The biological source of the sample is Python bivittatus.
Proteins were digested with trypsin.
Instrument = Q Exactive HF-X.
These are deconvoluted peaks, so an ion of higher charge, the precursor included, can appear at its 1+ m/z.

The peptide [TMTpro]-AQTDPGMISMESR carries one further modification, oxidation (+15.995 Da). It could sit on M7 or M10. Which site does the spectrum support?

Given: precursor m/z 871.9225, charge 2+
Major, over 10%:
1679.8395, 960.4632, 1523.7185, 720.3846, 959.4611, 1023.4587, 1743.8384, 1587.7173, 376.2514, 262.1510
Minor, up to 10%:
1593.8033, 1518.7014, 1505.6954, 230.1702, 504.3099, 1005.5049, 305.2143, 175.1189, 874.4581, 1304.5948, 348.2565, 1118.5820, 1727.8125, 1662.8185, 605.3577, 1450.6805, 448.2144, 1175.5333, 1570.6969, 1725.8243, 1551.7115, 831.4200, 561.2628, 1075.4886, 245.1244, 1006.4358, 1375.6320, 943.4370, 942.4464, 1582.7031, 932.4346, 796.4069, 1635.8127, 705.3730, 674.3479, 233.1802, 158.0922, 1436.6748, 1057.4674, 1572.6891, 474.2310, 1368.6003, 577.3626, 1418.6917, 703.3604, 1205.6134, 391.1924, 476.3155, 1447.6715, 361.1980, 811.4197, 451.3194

Fits M10, not M7: b7 at 1005.5049, b8 at 1118.5820 and b9 at 1205.6134. So it is M10: [TMTpro]-AQTDPGMISM[Oxidation]ESR.

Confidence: secure, 99%
Interpreted peaks: {"158.0922": "y1-NH3", "175.1189": "y1", "245.1244": "y2-NH3", "262.1510": "y2", "305.2143": "cleaved tag", "348.2565": "a1", "376.2514": "b1", "391.1924": "y3", "474.2310": "y4-CH4SO", "476.3155": "a2", "504.3099": "b2", "561.2628": "y5-CH4SO", "577.3626": "a3", "605.3577": "b3", "674.3479": "y6-CH4SO", "703.3604": "b4-NH3", "720.3846": "b4", "874.4581": "b6", "959.4611": "y9-CH4SO", "1005.5049": "b7", "1006.4358": "y9-NH3", "1023.4587": "y9", "1118.5820": "b8", "1175.5333": "y11-CH4SO", "1205.6134": "b9", "1551.7115": "b12-NH3"}